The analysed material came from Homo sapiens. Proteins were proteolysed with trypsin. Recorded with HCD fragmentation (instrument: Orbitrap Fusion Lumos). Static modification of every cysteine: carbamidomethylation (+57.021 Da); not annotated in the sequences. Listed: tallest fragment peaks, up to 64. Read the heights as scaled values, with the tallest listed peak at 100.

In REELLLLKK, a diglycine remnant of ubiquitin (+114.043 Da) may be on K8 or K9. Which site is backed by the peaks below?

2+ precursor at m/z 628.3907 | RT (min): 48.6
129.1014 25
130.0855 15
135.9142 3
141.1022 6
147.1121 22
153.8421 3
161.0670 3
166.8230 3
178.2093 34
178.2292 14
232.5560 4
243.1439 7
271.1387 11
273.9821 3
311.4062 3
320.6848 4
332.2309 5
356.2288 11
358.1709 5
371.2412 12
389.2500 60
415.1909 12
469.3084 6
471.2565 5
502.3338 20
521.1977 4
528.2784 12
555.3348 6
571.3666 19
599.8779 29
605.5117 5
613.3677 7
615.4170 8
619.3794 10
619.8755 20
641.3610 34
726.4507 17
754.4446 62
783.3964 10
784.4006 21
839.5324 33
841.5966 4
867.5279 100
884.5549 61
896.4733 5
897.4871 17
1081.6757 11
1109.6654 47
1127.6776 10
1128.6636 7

Ion(s) y1 at 147.1121, b8++ at 555.3348 and b8 at 1109.6654: match for K8, no match for K9. Site assignment: K8 (REELLLLK[+114.0429]K).

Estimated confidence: secure
Fragment ions: y1-H2O 129.1014; y1-NH3 130.0855; y1 147.1121; internal LK[+114.0429] 356.2288; y2-H2O 371.2412; y2 389.2500; b3 415.1909; y3 502.3338; b4 528.2784; b8++ 555.3348; a5 613.3677; y4 615.4170; precursor-H2O++ 619.3794; precursor-NH3++ 619.8755; b5 641.3610; a6 726.4507; b6 754.4446; a7 839.5324; b7 867.5279; a8 1081.6757; b8 1109.6654